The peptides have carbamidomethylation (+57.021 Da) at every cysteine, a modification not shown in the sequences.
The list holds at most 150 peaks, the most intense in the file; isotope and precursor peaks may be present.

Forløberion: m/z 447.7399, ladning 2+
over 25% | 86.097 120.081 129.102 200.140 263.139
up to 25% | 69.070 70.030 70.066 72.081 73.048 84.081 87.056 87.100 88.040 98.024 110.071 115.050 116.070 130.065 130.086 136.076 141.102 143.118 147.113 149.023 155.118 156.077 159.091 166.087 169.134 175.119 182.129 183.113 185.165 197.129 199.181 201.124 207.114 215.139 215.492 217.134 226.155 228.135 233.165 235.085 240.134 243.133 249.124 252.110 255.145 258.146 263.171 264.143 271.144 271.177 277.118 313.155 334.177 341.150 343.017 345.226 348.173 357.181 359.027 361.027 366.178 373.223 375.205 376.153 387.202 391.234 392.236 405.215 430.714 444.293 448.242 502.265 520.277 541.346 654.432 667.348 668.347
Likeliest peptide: NIFEKPF 0.95
Error: +0.6 ppm; Share of listed intensity explained: 56%; Bond coverage: 5 of 6; Protein: Lactadherin (Mfge8, P21956); Residues: 432-438; Measured neutral mass: 893.465 Da; Cleavage: one end was not made by the enzyme; Order not fixed by the main ion series: N1-I2
Marked peaks: 200.14 a2, 86.10 imm(L/I), 263.14 y2, 120.08 imm(F), 70.07 imm(P), 240.13 internal-EK-H2O, 84.08 imm(K-NH3), 391.23 y3, 249.12 internal-FE-CO, 277.12 internal-FE, 228.14 b2, 667.35 y5, 87.06 a1, 520.28 y4, 226.16 internal-KP, 502.27 y4-H2O, 166.09 y1, 387.20 internal-FEK-H2O, 334.18 y5^2, 373.22 y3-H2O, 258.15 internal-EK, 405.22 internal-FEK, 264.14 y2 isotope, 375.21 b3, 392.24 y3 isotope, 668.35 y5 isotope, 87.10 imm(L/I) isotope

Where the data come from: Sample source (organism): Mus musculus. Conditions of this sample: strain: C57BL/6; material: knee joint cartilage; health: osteoarthritis (anterior cruciate ligament transection). The protein sample was treated with trypsin for digestion. The peptides were measured on Q Exactive HF.